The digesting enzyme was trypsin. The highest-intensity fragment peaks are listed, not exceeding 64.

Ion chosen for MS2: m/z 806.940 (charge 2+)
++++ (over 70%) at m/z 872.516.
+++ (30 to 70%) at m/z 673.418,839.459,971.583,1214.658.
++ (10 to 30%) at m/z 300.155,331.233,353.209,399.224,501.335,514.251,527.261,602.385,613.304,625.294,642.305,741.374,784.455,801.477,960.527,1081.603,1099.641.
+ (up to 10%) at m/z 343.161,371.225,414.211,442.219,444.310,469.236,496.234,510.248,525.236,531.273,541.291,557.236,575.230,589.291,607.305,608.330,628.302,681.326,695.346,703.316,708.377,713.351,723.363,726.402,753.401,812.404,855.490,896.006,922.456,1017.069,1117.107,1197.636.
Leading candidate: ADLVDQVAQATGLK(+56.03)K - 0.90
PTMs: propionylation on K14
Theoretical neutral mass: 1611.8832 Da
Share of listed intensity explained: 67%
Observed mass: 1611.865 Da
Peaks accounted for:
331.233,y2 +K(+56.03)K
444.310,y3 +L
501.335,y4 +G
602.385,y5 +T
673.418,y6 +A
801.477,y7 +Q
872.516,y8 +A
971.583,y9 +V
1099.641,y10 +Q
1214.658,y11 +D
300.155,b3 +ADL
399.224,b4 +V
514.251,b5 +D
642.305,b6 +Q
741.374,b7 +V
812.404,b8 +A
784.455,y7-17
855.490,y8-17
1197.636,y11-17
496.234,b5-18
723.363,b7-18
922.456,b9-18
371.225,a4
343.161,VDQ internal